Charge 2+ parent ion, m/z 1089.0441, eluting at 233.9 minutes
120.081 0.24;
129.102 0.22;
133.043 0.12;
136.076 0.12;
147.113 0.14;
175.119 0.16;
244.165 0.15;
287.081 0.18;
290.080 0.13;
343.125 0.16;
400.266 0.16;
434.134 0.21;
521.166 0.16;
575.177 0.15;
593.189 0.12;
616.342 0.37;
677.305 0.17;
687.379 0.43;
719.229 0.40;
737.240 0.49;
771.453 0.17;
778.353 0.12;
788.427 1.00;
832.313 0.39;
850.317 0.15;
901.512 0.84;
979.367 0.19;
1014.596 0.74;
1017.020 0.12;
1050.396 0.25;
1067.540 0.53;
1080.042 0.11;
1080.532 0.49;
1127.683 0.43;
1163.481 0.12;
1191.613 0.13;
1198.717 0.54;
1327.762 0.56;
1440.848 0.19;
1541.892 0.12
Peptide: (carb)-TC(cam)ESDTLEALLLTASERPK
ID confidence: 99%
Mods: carbamylation on the N-terminus and carbamidomethylation on C2
Matched intensity: 83%
Source protein: UDP-glucose:glycoprotein glucosyltransferase 1 (UGGT1, Q9NYU2)
Annotation: y1-H2O (129.102) | C(cam) immonium (133.043) | y1 (147.113) | y2 (244.165) | b2-H2O (287.081) | C(cam)E internal (290.080) | y3 (400.266) | b3 (434.134) | b4 (521.166) | y5 (616.342) | y6 (687.379) | b6-H2O (719.229) | b6 (737.240) | y14²⁺ (771.453) | y7 (788.427) | b7-H2O (832.313) | b7 (850.317) | y8 (901.512) | b8 (979.367) | y9 (1014.596) | y18²⁺ (1017.020) | b9 (1050.396) | prec-H2O²⁺ (1080.042) | prec-NH3²⁺ (1080.532) | y10 (1127.683) | b10 (1163.481) | y11 (1198.717) | y12 (1327.762) | y13 (1440.848) | y14 (1541.892)

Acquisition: The sample was taken from Homo sapiens. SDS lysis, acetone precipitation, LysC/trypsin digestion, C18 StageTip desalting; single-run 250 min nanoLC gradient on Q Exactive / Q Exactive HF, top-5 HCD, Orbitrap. Recorded for this sample: material: cell line; strain: SNU119. Digestion: trypsin. Dissociation method: HCD.